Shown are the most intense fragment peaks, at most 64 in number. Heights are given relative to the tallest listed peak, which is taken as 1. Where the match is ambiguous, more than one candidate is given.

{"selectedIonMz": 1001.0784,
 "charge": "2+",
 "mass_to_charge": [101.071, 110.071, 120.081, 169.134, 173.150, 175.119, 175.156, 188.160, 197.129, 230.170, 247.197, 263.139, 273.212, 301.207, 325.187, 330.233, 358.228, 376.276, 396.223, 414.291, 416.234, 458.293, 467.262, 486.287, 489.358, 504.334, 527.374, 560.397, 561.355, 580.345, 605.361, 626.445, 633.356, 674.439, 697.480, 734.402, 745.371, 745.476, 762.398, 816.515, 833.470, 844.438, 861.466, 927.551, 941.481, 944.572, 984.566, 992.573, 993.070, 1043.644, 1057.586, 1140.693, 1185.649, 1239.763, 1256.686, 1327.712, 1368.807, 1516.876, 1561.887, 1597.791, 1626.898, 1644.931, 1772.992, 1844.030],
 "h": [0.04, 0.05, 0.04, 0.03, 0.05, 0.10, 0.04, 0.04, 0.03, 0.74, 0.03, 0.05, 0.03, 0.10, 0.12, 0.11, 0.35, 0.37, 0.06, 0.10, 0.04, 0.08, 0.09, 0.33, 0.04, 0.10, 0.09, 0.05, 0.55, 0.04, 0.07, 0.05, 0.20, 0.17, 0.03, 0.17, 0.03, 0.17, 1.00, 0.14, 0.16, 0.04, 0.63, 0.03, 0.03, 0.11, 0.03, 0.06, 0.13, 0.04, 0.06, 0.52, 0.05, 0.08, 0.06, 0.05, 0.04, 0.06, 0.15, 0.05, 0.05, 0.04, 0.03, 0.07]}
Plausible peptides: {"(+229.16)-QQFEVPVQAAIGQK(+229.16)": "almost certain, 99%"}
PTMs: a TMT 6/10/11-plex tag on the N-terminus and a TMT 6/10/11-plex tag on K14
Elemental formula: C85[13C]8H151N21[15N]2O25
Theoretical neutral mass: 2000.1461 Da
Mass error: -1.9 ppm
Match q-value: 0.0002
From protein: Elongation factor 4 (lepA, P65271)
Residues: 532-545
Organism: Staphylococcus aureus
Residues whose order the peaks leave open: none
Fragment matches:
- 376.276: y1
- 504.334: y2
- 561.355: y3
- 674.439: y4
- 745.476: y5
- 816.515: y6
- 944.572: y7
- 1043.644: y8
- 1140.693: y9
- 1239.763: y10
- 1368.807: y11
- 358.228: b1
- 486.287: b2
- 633.356: b3
- 762.398: b4
- 861.466: b5
- 1057.586: b7
- 1185.649: b8
- 1256.686: b9
- 1327.712: b10
- 927.551: y7-NH3
- 1626.898: y13-NH3
- 745.371: b4-NH3
- 844.438: b5-NH3
- 330.233: a1
- 458.293: a2
- 605.361: a3
- 734.402: a4
- 833.470: a5
- 992.573: precursor-NH3 2+
- 169.134: internal VP-CO
- 197.129: internal VP
- 325.187: internal PVQ
- 396.223: internal PVQA
- 467.262: internal PVQAA
- 580.345: internal PVQAAI
- 101.071: Q immonium
- 120.081: F immonium
- 230.170: intact tag
- 993.070: precursor-NH3 2+ M+1

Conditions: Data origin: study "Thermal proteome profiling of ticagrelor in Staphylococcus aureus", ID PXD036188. The origin of the sample is Staphylococcus aureus. The sample: tmt mix: ticagrelor doses and temperatures (2D thermal proteome profiling). Peptides were produced with trypsin as the protease. Instrument = Q Exactive.